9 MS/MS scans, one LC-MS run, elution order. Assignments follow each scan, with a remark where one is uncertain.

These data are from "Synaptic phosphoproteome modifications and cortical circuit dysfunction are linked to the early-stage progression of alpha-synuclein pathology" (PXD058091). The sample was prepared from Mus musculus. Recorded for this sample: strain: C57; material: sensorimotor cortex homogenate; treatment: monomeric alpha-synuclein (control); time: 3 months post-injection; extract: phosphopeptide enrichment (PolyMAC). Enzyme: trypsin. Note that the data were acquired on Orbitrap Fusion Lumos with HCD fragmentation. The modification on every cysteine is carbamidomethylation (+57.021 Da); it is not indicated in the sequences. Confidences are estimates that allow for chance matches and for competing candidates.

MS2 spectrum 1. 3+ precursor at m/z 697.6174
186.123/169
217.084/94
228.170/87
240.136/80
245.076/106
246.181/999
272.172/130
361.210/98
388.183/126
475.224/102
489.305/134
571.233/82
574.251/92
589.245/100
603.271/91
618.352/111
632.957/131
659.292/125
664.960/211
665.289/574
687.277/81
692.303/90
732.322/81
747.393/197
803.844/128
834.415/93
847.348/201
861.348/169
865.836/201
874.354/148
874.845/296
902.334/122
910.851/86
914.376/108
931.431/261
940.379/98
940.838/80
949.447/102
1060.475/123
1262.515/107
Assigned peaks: {"GK internal": 186.123, "SE internal": 217.084, "y2-H2O": 228.170, "ED internal": 245.076, "y2": 246.181, "y3": 361.210, "y8²⁺": 475.224, "y4": 489.305, "y10-H3PO4²⁺": 574.251, "y5": 618.352, "parent-H3PO4³⁺": 664.960, "y6": 747.393, "y14-H3PO4²⁺": 803.844, "y7": 834.415, "b15²⁺": 865.836, "b16-H3PO4²⁺": 874.354, "y8-H2O": 931.431, "y8": 949.447, "y9-H2O": 1060.475, "y11-H3PO4": 1262.515}
Peptide call: SGKNSQEDS[+79.9663]EDSEEKDVK - 70%; else SGKNS[+79.9663]QEDSEDSEEKDVK - 25%
Protein's organism: Mus musculus; Precursor neutral mass: 2089.830 Da

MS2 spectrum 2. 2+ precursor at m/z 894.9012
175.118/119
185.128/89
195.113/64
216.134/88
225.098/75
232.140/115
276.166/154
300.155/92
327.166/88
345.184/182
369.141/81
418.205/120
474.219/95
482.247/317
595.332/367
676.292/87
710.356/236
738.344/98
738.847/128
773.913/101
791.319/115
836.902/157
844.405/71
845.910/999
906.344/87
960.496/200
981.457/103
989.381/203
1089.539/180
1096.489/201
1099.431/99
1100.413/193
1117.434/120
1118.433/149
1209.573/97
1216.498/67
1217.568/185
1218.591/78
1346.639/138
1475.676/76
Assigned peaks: {"y1": 175.118, "b2": 216.134, "y2": 276.166, "b3-H2O": 327.166, "y3-H3PO4": 345.184, "b4": 474.219, "y4-H3PO4": 482.247, "y5-H3PO4": 595.332, "y6-H3PO4": 710.356, "y12-H3PO4²⁺": 738.344, "y12-H3PO4²⁺ isotope": 738.847, "b7": 844.405, "parent-H3PO4²⁺": 845.910, "y8-H3PO4": 960.496, "b8": 981.457, "y9-H3PO4": 1089.539, "b9": 1096.489, "b10": 1209.573, "b11": 1346.639, "y12-H3PO4": 1475.676}
Peptide call: SKEEQELHDIHS[+79.9663]TR - 95%; else SKEEQELHDIHST[+79.9663]R - 5%
Protein's organism: Mus musculus; Precursor neutral mass: 1787.788 Da; Order not shown by the fragments: S1-K2, Q5-L7

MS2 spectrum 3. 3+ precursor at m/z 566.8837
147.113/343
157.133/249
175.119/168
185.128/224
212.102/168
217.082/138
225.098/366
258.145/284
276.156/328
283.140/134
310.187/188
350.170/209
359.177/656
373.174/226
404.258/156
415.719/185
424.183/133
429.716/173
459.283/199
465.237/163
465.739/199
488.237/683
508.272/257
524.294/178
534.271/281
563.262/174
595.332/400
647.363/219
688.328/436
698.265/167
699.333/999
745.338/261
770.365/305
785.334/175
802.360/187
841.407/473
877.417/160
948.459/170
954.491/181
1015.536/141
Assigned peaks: {"y1": 147.113, "b2": 225.098, "y2-H2O": 258.145, "y2": 276.156, "y6-H3PO4": 688.328, "b6": 698.265, "y7-H3PO4": 802.360}
Peptide call: SHWDDGTNDS[+79.9663]DLEK - 85%
Protein's organism: Mus musculus; Precursor neutral mass: 1697.629 Da; Order not shown by the fragments: S1-H2, W3-G6, T7-L12

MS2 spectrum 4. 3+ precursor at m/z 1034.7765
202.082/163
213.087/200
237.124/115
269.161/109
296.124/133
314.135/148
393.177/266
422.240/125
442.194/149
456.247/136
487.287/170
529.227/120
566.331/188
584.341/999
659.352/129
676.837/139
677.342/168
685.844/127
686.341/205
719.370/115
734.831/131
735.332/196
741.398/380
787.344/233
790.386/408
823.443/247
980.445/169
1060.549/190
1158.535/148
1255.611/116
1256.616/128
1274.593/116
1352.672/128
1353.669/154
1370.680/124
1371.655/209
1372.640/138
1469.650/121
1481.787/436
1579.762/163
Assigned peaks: {"b3": 202.082, "TDP-H2O internal": 296.124, "TDP internal": 314.135, "PDTQ internal": 442.194, "y4": 487.287, "PDTQS internal": 529.227, "y5-H2O": 566.331, "y5": 584.341, "y13-H3PO4²⁺": 685.844, "y13-H3PO4²⁺ isotope": 686.341, "y13²⁺": 734.831, "y13²⁺ isotope": 735.332, "y9": 980.445, "y13-H3PO4": 1370.680}
Peptide call: GGSLGCQTETDPDTQSPPYMGATS[+79.9663]PPKDK - 55%
Precursor neutral mass: 3101.308 Da

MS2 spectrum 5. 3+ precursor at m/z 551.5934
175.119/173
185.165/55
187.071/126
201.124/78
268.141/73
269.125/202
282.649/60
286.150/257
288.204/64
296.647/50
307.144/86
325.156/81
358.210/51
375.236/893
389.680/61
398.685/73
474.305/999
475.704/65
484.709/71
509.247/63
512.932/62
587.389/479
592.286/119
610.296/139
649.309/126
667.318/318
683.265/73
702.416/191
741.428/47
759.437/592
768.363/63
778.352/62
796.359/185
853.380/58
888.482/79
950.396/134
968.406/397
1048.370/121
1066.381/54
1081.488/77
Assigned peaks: {"y1": 175.119, "GE internal": 187.071, "SL internal": 201.124, "b2-H2O": 268.141, "b2-NH3": 269.125, "b2": 286.150, "y2": 288.204, "y3-NH3": 358.210, "y3": 375.236, "b8-H3PO4²⁺": 398.685, "y4": 474.305, "b10-H3PO4²⁺": 484.709, "b5-H3PO4": 509.247, "y5": 587.389, "b6-H3PO4": 610.296, "b7-H3PO4": 667.318, "y6": 702.416, "y7-H2O": 741.428, "y7": 759.437, "b8-H3PO4": 796.359, "b9-H3PO4": 853.380, "y8": 888.482, "b10-H3PO4": 968.406, "b10-H2O": 1048.370, "b10": 1066.381, "b11-H3PO4": 1081.488}
Peptide call: ERPGS[+79.9663]TGEGDLVSLR - 70%; else ERPGST[+79.9663]GEGDLVSLR - 25%
Protein's organism: Mus musculus; Precursor neutral mass: 1651.758 Da

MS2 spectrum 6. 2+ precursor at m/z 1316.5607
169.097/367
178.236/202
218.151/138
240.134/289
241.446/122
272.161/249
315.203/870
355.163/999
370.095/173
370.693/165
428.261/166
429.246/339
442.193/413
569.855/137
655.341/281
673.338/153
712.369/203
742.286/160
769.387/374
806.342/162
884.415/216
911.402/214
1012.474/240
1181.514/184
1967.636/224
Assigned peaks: {"PA internal": 169.097, "y2": 218.151, "PAA internal": 240.134, "b3": 272.161, "y3": 315.203, "PAAD internal": 355.163, "y4": 429.246, "PAADS internal": 442.193, "y6": 655.341, "y7": 712.369, "y8": 769.387, "y9": 884.415, "y18-H3PO4²⁺": 911.402, "y10": 1012.474}
Peptide call: SALPAADSPGNLEDS[+79.9663]DQDGGPENPAK - 75%; else SALPAADS[+79.9663]PGNLEDSDQDGGPENPAK - 10%
Protein's organism: Mus musculus; Precursor neutral mass: 2631.107 Da

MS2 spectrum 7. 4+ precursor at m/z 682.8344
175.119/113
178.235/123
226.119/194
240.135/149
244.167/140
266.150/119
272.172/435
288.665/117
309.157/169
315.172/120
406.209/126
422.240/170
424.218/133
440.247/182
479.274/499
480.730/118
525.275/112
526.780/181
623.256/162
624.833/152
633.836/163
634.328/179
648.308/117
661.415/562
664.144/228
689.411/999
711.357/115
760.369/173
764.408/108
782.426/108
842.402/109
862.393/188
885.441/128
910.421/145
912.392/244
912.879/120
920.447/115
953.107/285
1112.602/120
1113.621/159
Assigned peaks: {"y1": 175.119, "PAA internal": 240.135, "APP internal": 266.150, "y2": 272.172, "b6²⁺": 288.665, "PPAAS internal": 424.218, "b5": 479.274, "y5-H3PO4": 525.275, "y5": 623.256, "a7": 661.415, "b7": 689.411, "y8-H3PO4": 764.408, "b19²⁺": 885.441}
Peptide call: RAPPGPLPPAAS[+79.9663]PGPPAASPPAAPSS[+79.9663]PR - 60%; else RAPPGPLPPAASPGPPAAS[+79.9663]PPAAPSS[+79.9663]PR - 20%; else RAPPGPLPPAAS[+79.9663]PGPPAASPPAAPS[+79.9663]SPR - 5%
Protein's organism: Mus musculus; Precursor neutral mass: 2727.308 Da

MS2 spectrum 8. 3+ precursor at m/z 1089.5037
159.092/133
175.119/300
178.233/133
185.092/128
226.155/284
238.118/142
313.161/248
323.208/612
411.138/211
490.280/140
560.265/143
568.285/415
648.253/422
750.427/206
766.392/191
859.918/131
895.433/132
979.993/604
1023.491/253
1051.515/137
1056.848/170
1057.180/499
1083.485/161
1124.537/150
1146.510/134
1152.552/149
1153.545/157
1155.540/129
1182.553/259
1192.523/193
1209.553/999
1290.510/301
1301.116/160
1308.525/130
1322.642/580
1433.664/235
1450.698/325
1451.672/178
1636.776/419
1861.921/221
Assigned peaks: {"imm. W": 159.092, "y1": 175.119, "SP internal": 185.092, "PK internal": 226.155, "b3-H3PO4": 313.161, "PPK internal": 323.208, "b3": 411.138, "y4": 490.280, "b6-H3PO4": 568.285, "b6-H2O": 648.253, "PPKWQI internal": 750.427, "y6": 766.392, "b18-H3PO4²⁺": 859.918, "y7": 895.433, "y16²⁺": 979.993, "y8": 1023.491, "parent-H3PO4³⁺": 1056.848, "parent-H3PO4³⁺ isotope": 1057.180, "y10-NH3": 1192.523, "y10": 1209.553, "b14-H2O": 1290.510, "y24²⁺": 1301.116, "b14": 1308.525, "y11": 1322.642, "y12-NH3": 1433.664, "y12": 1450.698, "y13": 1636.776, "y15": 1861.921}
Peptide call: SRS[+79.9663]PGTPAGEGSGSPPKWQIGEQEFEALMR - 80%
Precursor neutral mass: 3265.489 Da

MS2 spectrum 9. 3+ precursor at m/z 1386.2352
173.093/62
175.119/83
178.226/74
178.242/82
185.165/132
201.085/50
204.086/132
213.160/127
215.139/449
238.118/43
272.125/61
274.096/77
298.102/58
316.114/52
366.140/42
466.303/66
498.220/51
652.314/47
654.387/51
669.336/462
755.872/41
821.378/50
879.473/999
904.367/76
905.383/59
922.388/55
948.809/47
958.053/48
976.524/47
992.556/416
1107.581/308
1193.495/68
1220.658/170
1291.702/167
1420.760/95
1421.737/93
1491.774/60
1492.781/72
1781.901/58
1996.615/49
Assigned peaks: {"a2": 173.093, "y1": 175.119, "b2": 201.085, "EAA internal": 272.125, "b3-H2O": 298.102, "b3": 316.114, "b5-H2O": 498.220, "y5-NH3": 652.314, "y5": 669.336, "y7": 879.473, "b8-H2O": 904.367, "b8": 922.388, "y8": 992.556, "y9": 1107.581, "b11": 1193.495, "y10": 1220.658, "y11": 1291.702, "y12": 1420.760, "y13": 1491.774, "y13 isotope": 1492.781}
Peptide call: EADLSDQYEAACES[+79.9663]ACSEAES[+79.9663]TTAEALDLPLPSYFR - 15%; else EADLSDQYEAACESACS[+79.9663]EAES[+79.9663]TTAEALDLPLPSYFR - 15%; else EADLSDQYEAACES[+79.9663]ACS[+79.9663]EAESTTAEALDLPLPSYFR - 10%; else EADLSDQYEAACES[+79.9663]ACSEAEST[+79.9663]TAEALDLPLPSYFR - 5%
Precursor neutral mass: 4155.684 Da